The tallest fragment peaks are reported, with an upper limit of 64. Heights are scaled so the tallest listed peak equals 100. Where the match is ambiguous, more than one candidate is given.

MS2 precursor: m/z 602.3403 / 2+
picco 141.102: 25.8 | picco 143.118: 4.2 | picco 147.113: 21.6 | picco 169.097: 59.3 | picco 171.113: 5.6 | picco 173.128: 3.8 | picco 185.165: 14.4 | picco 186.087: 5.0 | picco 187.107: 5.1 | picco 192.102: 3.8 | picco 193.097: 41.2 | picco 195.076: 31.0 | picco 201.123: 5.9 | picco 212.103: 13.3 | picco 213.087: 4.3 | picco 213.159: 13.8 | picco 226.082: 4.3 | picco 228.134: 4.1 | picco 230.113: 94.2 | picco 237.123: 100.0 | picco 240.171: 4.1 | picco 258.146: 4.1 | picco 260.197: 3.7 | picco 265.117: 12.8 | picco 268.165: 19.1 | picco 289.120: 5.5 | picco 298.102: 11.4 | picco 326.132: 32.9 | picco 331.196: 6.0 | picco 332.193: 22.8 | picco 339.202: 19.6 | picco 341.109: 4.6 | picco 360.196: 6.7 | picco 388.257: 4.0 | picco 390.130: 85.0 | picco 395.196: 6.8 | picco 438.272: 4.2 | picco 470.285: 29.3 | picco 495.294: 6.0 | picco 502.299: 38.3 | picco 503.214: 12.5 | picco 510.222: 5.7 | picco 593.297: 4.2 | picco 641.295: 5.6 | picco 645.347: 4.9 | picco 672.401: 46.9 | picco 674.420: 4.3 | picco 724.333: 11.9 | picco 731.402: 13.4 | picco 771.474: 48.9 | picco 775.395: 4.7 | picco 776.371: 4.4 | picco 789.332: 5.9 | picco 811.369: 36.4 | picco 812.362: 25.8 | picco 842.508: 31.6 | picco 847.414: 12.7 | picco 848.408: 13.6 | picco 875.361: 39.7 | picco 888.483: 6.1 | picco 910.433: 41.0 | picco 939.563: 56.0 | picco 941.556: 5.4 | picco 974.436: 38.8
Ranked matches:
#1 TYPAVAVGIGQK 95%
Modifications: none
Matched intensity: 37%
Bonds covered: 7 of 11
Order not fixed by the main ion series: T1-Y2, A6-V7, G8-I9, G10-Q11
Marked peaks: {"237.123": "a2", "939.563": "y10", "771.474": "y8", "672.401": "y7", "502.299": "y5", "842.508": "y9", "470.285": "y10^2", "332.193": "y3", "147.113": "y1", "339.202": "int. PAVA", "268.165": "int. PAV", "265.117": "b2", "495.294": "int. PAVAVG", "438.272": "int. PAVAV", "228.134": "int. AVG", "258.146": "y2-17"}
Probable co-eluting peptide: TQVSMFDM[Oxidation]TK (2+, m/z 602.27): b2 230.113, y3 395.196, y4 510.222, y7 875.361, y8 974.436

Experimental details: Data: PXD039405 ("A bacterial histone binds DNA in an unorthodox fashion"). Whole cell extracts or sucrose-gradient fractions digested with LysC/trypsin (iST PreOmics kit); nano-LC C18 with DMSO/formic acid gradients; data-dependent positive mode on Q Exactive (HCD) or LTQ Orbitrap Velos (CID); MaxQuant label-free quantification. Sample details: organism: Bdellovibrio bacteriovorus; material: cells; extract: whole cell extract; method: Q Exactive, HCD, 120 min gradient. The digest was prepared with trypsin. Which fragmentation method? HCD.